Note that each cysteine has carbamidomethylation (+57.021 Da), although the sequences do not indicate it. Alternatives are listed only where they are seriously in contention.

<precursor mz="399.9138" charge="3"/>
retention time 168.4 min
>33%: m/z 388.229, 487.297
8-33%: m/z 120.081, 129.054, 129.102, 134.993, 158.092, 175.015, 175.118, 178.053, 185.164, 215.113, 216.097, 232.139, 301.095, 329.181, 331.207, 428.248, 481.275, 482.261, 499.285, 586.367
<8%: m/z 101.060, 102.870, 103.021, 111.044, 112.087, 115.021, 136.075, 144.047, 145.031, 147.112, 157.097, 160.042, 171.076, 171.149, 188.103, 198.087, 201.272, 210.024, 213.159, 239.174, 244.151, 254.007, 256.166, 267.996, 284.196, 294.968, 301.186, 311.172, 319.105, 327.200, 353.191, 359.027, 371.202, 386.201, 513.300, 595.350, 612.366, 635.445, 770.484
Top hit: NTLVAIVVGVGR [0.99]
Molecular formula: C53H96N16O15
Theoretical neutral mass: 1196.7241 Da
Mass error: -3.8 ppm
Backbone bonds with an ion: 10 of 11
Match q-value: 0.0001
Protein match: Peptidyl-prolyl cis-trans isomerase FKBP10 (FKBP10, Q96AY3)
Position in protein: 86-97
Species: Homo sapiens
Neutral mass: 1196.720 Da
Order not shown by the fragments: N1-T2
Interpreted peaks: 388.229 (y4); 487.297 (y5); 499.285 (b5); 329.181 (b3); 586.367 (y6); 175.118 (y1); 216.097 (b2); 331.207 (y3); 232.139 (y2); 428.248 (b4); 129.102 (VG-CO internal); 185.164 (LV-CO internal); 482.261 (b5-NH3); 481.275 (b5-H2O); 158.092 (y1-NH3); 215.113 (y2-NH3); 311.172 (b3-H2O); 371.202 (y4-NH3); 612.366 (b6); 157.097 (VG internal); 213.159 (LV internal); 198.087 (b2-H2O); 770.484 (y8); 284.196 (LVA internal); 244.151 (y5++); 256.166 (VVG internal); 112.087 (immonium R-NH3); 188.103 (a2); 301.186 (a3)

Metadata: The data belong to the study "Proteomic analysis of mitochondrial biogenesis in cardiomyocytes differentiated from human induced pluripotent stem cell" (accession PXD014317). Species in the dataset: Homo sapiens and Mus musculus. Recorded for this sample: material: iPSC-derived cardiomyocytes; time: day 13 of differentiation; extract: mitochondria-enriched protein extract. Peptides were generated by digestion with trypsin. Instrument: Q Exactive.